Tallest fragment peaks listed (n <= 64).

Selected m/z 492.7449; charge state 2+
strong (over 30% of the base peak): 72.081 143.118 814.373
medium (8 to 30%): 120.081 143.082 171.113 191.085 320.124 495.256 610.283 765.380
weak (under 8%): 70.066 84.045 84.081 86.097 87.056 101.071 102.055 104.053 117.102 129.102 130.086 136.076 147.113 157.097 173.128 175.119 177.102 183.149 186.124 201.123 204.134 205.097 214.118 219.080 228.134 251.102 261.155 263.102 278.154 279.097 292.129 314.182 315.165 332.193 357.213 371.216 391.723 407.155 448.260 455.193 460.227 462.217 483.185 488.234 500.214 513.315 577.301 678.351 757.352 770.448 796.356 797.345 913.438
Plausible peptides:
1) AVGFDYQGK - 0.99
Modifications: none | Calculated monoisotopic mass: 983.4712 Da | Precursor mass error: +4.1 ppm | Neutral mass: 983.475 Da | Residues the ladder does not order: none
Ion assignments: a2 143.118, imm. V 72.081, y7 814.373, b2 171.113, y5 610.283, internal-GFD 320.124, y4 495.256, imm. F 120.081, y3 332.193, y2 204.134, imm. Y 136.076, y1-H2O 129.102, internal-GF-CO 177.102, y1 147.113, y3-NH3 315.165, b3 228.134, y6 757.352, imm. Q 101.071, internal-YQ 292.129, internal-GF 205.097, y3-H2O 314.182, imm. K-NH3 84.081, y1-NH3 130.086, internal-GFDY 483.185, internal-DY-CO 251.102, internal-VG 157.097, internal-DY 279.097, y7-NH3 797.345, imm. Q-NH3 84.045, y2-H2O 186.124, internal-FD 263.102, y7-H2O 796.356, y8 913.438, internal-DYQ 407.155

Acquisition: Organism of origin: Homo sapiens. Recorded for this sample: run type: fraction series; strain: Hep3B; material: cells; health: hepatocellular carcinoma; method: Q Exactive, data-dependent LC-MS/MS; fraction: fraction 24. Frag. method: HCD.